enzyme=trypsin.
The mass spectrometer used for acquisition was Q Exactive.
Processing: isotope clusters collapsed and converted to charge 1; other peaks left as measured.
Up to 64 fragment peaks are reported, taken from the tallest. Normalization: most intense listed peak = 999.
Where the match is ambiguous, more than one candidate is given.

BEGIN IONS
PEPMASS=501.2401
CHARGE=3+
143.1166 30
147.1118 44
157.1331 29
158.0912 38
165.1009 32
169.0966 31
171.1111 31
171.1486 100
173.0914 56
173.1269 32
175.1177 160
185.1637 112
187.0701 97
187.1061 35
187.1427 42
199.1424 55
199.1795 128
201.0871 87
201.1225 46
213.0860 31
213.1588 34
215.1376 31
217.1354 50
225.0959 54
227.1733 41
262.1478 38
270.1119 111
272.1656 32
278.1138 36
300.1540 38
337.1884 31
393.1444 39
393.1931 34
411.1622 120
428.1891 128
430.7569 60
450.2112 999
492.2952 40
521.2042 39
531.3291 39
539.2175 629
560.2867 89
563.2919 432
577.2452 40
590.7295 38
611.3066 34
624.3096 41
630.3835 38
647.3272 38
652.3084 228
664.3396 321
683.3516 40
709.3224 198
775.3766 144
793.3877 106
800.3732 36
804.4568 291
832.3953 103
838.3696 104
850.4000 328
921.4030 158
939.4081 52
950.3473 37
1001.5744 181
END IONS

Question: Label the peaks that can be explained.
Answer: 450.21: y4, 539.22: b5, 563.29: y5, 850.40: y8, 664.34: y6, 652.31: b6, 709.32: b7, 175.12: y1, 921.40: b9-H2O, 775.38: y7-H2O, 411.16: b4, 270.11: b5^2, 793.39: y7, 838.37: b8, 832.40: y8-H2O, 187.07: internal GE, 225.10: b2, 939.41: b9, 187.14: internal TL-CO, 624.31: a6, 521.20: b5-H2O, 393.14: b4-H2O, 300.15: internal LGE, 647.33: y6-NH3, 262.15: y2, 158.09: y1-NH3, 393.19: y3, 215.14: internal TL, 171.11: internal LG, 143.12: internal LG-CO

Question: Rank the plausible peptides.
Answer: HSGEQLGETLGMSR
Confidence in the match: near certain

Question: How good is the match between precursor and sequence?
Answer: Compared with the calculated m/z (501.2403), the error amounts to -0.4 ppm.